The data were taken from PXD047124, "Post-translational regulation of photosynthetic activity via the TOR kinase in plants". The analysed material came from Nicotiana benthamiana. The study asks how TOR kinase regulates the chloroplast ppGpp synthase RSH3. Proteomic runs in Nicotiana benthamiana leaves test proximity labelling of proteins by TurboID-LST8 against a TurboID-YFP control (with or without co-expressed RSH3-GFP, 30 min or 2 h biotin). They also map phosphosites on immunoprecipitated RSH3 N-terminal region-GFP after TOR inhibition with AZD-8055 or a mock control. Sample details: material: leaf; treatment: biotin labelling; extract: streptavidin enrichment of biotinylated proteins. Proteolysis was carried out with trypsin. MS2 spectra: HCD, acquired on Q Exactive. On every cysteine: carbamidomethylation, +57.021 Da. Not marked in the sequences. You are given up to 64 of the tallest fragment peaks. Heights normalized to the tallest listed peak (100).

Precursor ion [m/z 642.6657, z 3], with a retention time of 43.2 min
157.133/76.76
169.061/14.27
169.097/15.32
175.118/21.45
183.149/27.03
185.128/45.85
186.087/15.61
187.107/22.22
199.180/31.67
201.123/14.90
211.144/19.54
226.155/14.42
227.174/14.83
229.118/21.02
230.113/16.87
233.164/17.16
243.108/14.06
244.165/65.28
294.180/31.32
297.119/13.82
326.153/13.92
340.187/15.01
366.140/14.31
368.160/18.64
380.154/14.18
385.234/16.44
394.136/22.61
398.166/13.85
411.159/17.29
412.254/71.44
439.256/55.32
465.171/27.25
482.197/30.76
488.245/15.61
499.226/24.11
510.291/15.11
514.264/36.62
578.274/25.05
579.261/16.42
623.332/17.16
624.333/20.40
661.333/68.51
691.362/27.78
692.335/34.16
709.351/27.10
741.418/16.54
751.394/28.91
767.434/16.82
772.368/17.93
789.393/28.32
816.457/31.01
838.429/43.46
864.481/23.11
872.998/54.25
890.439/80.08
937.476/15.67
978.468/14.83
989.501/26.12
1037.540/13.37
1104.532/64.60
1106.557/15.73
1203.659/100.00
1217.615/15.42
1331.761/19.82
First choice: ANNGAAPLIDVTQFGYFK (very strong)
Theoretical neutral mass: 1924.9683 Da | Error: +3.6 ppm | Intensity explained: 34% | Cleavages seen: 10 of 17 | Precursor neutral mass: 1924.975 Da
Annotation:
- 169.06: b2-17
- 186.09: b2
- 243.11: internal NGA
- 294.18: y2
- 368.16: internal FGY
- 411.16: b5-17
- 439.26: internal PLID
- 482.20: b6-17
- 499.23: b6
- 514.26: y4
- 661.33: y5
- 692.34: b8-17
- 772.37: y6-17
- 789.39: y6
- 890.44: y7
- 937.48: b10
- 989.50: y8
- 1104.53: y9
- 1217.62: y10